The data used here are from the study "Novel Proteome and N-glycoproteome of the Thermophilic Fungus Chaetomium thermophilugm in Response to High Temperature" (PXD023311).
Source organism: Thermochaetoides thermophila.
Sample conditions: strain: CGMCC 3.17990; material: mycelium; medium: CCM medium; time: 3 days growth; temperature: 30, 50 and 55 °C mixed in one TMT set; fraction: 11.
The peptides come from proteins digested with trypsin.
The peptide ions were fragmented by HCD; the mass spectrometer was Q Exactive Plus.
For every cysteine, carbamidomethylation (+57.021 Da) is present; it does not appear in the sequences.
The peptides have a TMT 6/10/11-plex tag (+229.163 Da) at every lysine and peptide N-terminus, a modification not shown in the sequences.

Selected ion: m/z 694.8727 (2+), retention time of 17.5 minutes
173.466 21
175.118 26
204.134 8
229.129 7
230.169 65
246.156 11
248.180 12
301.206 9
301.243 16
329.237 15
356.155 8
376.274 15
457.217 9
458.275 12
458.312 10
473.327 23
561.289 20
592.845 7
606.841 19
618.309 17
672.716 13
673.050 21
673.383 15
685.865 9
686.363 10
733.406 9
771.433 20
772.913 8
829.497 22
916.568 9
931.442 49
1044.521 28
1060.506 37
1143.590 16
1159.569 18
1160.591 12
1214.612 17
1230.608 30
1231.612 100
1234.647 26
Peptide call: VQ[+0.9840]CPSELVAR
Estimated confidence: almost certain, 99%
Monoisotopic mass: 1387.7332 Da
Precursor error: -1.7 ppm
Share of listed intensity explained: 44%
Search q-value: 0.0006
Protein match: Cellulase (CTHT_0045500, G0S9D9)
Location: 207-216
Protein's organism: Chaetomium thermophilum
Identified fragments: 175.118 [y1], 229.129 [y2-NH3], 230.169 [intact tag], 246.156 [y2], 301.243 [a1], 329.237 [b1], 458.275 [b2], 458.312 [y4], 618.309 [b3], 685.865 [precursor-H2O 2+], 686.363 [precursor-NH3 2+], 771.433 [y7], 931.442 [b6], 1044.521 [b7], 1060.506 [y9], 1143.590 [b8]